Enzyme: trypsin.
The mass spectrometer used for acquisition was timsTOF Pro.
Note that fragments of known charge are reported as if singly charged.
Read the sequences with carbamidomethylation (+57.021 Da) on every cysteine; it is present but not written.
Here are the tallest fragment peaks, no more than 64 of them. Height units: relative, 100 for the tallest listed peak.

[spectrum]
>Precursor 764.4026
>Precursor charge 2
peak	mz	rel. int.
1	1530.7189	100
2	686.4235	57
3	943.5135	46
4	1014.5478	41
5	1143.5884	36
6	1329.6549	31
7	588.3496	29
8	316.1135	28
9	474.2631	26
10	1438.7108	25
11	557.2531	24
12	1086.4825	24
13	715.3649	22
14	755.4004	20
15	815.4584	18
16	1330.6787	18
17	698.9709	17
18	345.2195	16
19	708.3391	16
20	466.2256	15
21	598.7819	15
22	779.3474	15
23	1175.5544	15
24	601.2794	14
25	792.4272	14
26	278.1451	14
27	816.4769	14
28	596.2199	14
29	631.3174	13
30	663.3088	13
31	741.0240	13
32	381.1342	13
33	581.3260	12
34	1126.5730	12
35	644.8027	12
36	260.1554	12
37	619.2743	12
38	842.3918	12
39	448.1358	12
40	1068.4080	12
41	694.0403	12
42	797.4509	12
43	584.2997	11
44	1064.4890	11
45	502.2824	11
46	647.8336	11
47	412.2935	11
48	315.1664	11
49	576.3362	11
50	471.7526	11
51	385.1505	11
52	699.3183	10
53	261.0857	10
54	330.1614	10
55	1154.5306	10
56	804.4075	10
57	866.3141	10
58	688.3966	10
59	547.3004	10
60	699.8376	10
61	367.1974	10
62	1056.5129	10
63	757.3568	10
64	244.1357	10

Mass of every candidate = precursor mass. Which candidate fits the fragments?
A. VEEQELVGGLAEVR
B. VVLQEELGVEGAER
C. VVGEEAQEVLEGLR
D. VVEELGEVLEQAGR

Answer: C
How many b and y ions does each candidate match? 1 for A, 1 for B, 9 for C and 1 for D.

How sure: firm, 99%
Fragment annotation: 686.4235 y6 | 943.5135 y8 | 1014.5478 y9 | 1143.5884 y10 | 1329.6549 y12 | 316.1135 internal-GEE | 474.2631 y4 | 755.4004 precursor-H2O^2 | 815.4584 y7 | 345.2195 y3 | 1126.5730 y10-NH3 | 842.3918 b8 | 797.4509 y7-H2O | 367.1974 b4-H2O